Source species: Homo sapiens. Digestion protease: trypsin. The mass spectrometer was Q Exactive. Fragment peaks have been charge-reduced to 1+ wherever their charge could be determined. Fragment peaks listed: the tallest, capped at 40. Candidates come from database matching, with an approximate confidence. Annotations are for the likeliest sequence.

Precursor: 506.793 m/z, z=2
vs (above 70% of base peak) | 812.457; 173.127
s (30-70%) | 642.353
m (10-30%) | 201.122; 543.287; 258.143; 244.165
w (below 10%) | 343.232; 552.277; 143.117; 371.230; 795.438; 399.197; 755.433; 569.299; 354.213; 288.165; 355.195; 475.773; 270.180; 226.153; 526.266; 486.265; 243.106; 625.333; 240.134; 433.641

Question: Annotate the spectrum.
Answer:
a2	173.127
b2	201.122
y2-H2O	226.153
b3-H2O	240.134
internal-NQ	243.106
y2	244.165
b3	258.143
internal-VGI	270.180
a4	343.232
y3-H2O	354.213
y3-NH3	355.195
b4	371.230
internal-VGNQ	399.197
y4	486.265
y5	543.287
y6-NH3	625.333
y6	642.353
y7	755.433
y8-NH3	795.438
y8	812.457

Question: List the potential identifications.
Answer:
1) TVGIVGNQPK - secure, 99%